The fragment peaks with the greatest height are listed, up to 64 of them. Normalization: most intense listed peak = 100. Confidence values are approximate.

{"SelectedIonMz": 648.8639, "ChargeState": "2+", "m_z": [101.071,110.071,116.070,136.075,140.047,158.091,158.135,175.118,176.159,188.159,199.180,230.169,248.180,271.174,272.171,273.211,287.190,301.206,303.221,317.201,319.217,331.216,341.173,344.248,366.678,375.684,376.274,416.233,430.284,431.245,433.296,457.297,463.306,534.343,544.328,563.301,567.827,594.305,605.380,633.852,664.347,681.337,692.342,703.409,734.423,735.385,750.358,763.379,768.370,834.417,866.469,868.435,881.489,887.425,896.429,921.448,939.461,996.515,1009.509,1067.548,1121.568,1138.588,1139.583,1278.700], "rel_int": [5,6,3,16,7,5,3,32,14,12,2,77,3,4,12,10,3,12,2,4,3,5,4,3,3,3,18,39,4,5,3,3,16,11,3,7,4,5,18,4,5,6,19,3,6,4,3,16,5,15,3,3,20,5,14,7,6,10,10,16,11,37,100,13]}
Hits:
- [TMT6plex]-ADFEAASK[TMT6plex] 0.99
Modifications: a TMT 6/10/11-plex tag on the N-terminus and a TMT 6/10/11-plex tag on K8
Precursor mass error: +0.4 ppm
Intensity explained: 42%
Bond coverage: 7 of 7
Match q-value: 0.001
Source protein: Uncharacterized protein (NEMVEDRAFT_v1g124888, A7SNI9)
Taxon: Nematostella vectensis
Order not fixed by the main ion series: none
Identified fragments: intact tag = 230.169, a1 = 273.211, b1 = 301.206, y1 = 376.274, b2 = 416.233, y2 = 463.306, y3 = 534.343, b3 = 563.301, y4 = 605.380, a4 = 664.347, b4 = 692.342, y5 = 734.423, a5 = 735.385, b5 = 763.379, b6 = 834.417, y6 = 881.489, b7 = 921.448, y7 = 996.515

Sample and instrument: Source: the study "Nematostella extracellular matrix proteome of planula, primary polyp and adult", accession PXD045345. Sample from Nematostella vectensis. Experimental condition: material: decellularized mesoglea (extracellular matrix). Proteins were proteolysed with trypsin. Recorded on Q Exactive.